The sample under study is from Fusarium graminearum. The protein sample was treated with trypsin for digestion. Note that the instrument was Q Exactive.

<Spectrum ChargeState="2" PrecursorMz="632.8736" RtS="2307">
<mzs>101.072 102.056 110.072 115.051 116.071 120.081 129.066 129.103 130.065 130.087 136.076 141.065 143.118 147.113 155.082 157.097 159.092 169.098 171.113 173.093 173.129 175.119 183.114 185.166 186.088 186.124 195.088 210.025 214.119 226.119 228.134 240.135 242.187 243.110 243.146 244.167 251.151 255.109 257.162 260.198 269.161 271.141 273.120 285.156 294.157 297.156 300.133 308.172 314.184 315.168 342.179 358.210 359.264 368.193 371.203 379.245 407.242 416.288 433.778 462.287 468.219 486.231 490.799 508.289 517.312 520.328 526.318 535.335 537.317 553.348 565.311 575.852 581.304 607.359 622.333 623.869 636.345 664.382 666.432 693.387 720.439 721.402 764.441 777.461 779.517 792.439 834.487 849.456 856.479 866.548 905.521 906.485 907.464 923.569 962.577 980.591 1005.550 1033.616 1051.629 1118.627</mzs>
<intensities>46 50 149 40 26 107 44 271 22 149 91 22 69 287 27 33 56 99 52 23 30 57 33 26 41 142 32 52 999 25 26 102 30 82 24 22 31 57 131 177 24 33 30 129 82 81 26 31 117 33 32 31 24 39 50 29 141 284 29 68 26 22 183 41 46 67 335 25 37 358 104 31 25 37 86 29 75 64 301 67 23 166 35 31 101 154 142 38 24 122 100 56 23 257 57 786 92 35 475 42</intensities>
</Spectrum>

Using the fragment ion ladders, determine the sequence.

The neutral mass is 1263.733 Da for the 2+ precursor at m/z 632.8736.

Stepping through the y ions from the C-terminus, beginning from water plus a proton (19.018):
y1 147.113: +128.095 = K
y2 260.198: +113.085 = L/I
y3 359.264: +99.066 = V
y4 416.288: +57.024 = G
y5 553.348: +137.060 = H
y6 666.432: +113.084 = L/I
y7 779.517: +113.085 = L/I
y8 866.548: +87.031 = S
y9 923.569: +57.021 = G
y10 980.591: +57.022 = G
y11 1051.629: +71.038 = A
Gap from the last y ion to MH+: 213.11 = maybe G + R, or N + V; order not shown

Stepping through the b ions from the N-terminus, beginning from a proton (1.007):
b? 115.051: +114.044 = possibly N, or G + G
b? 214.119: +99.068 = V
b? 285.156: +71.037 = A
b? 342.179: +57.023 = G
b? 486.231: +144.052 = maybe G + S; order not shown
b? 849.456: +363.225 = a gap, not read here
b? 906.485: +57.029 = G
b? 1005.550: +99.065 = V
b? 1118.627: +113.077 = L/I
Subtracting water and the last b ion from MH+: 128.10 = K

These singly charged ions give only part of the sequence: <gap 114.044>VAGGSLLHGVLK. Each L may be isoleucine.

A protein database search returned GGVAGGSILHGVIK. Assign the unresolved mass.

- GG: calculated 114.043, observed 114.044
Total: 1263.730 Da calculated, 1263.733 Da from the precursor.

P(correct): 0.99
Ions assigned:
- 101.072: internal AG-CO
- 110.072: imm H
- 115.051: b2
- 129.066: internal AG
- 129.103: y1-H2O
- 130.087: y1-NH3
- 143.118: internal VA-CO
- 147.113: y1
- 157.097: internal GV
- 171.113: internal VA
- 186.088: internal AGG
- 186.124: a3
- 195.088: internal HG
- 214.119: b3
- 228.134: internal GVA
- 242.187: y2-H2O
- 251.151: internal LH
- 257.162: a4
- 260.198: y2
- 273.120: internal AGGS
- 285.156: b4
- 294.157: internal HGV
- 308.172: internal LHG
- 314.184: a5
- 315.168: internal GGSI
- 342.179: b5
- 359.264: y3
- 407.242: internal LHGV
- 416.288: y4
- 433.778: y8 2+
- 462.287: y9 2+
- 468.219: b7-H2O
- 486.231: b7
- 490.799: y10 2+
- 517.312: y11-H2O 2+
- 526.318: y11 2+
- 553.348: y5
- 575.852: y12 2+
- 581.304: b8-H2O
- 623.869: prec-H2O 2+
- 666.432: y6
- 779.517: y7
- 849.456: b10
- 866.548: y8
- 906.485: b11
- 923.569: y9
- 962.577: y10-H2O
- 980.591: y10
- 1005.550: b12
- 1033.616: y11-H2O
- 1051.629: y11
- 1118.627: b13